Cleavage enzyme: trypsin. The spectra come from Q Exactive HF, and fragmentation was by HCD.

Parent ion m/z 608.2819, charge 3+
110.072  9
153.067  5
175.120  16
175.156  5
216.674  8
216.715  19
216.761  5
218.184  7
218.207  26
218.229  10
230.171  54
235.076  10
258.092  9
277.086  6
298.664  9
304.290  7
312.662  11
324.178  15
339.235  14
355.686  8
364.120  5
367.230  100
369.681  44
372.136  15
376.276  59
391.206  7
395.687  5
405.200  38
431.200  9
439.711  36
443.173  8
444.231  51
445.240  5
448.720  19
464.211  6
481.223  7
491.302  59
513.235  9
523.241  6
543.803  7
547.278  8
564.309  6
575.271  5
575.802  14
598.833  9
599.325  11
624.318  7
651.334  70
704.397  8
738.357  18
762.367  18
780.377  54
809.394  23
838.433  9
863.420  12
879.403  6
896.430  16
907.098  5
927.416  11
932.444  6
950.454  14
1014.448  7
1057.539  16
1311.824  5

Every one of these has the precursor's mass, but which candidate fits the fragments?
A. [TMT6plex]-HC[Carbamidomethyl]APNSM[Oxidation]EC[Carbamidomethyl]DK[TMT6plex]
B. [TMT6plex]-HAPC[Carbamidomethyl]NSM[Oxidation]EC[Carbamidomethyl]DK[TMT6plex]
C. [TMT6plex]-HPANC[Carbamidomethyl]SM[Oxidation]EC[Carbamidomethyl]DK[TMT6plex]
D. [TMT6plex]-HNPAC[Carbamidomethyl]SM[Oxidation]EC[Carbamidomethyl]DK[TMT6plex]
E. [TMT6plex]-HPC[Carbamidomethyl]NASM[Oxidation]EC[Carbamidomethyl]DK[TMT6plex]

Answer: E, [TMT6plex]-HPC[Carbamidomethyl]NASM[Oxidation]EC[Carbamidomethyl]DK[TMT6plex].

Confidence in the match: confident, 99%
Annotation: 110.07 (imm H), 230.17 (cleaved tag), 235.08 (int(SM[Oxidation])), 258.09 (int(PC[Carbamidomethyl])), 277.09 (int(M[Oxidation]E)), 312.66 (b3 2+), 339.24 (a1), 364.12 (int(SM[Oxidation]E)), 367.23 (b1), 369.68 (b4 2+), 372.14 (int(PC[Carbamidomethyl]N)), 376.28 (y1), 405.20 (b5 2+), 439.71 (b6-H2O 2+), 443.17 (int(PC[Carbamidomethyl]NA)), 448.72 (b6 2+), 464.21 (y5 2+), 491.30 (y2), 513.24 (b7-H2O 2+), 624.32 (b3), 651.33 (y3), 738.36 (b4), 762.37 (y4-H2O), 780.38 (y4), 809.39 (b5), 863.42 (y5-CH4SO), 879.40 (b6-NH3), 896.43 (b6), 927.42 (y5), 1014.45 (y6)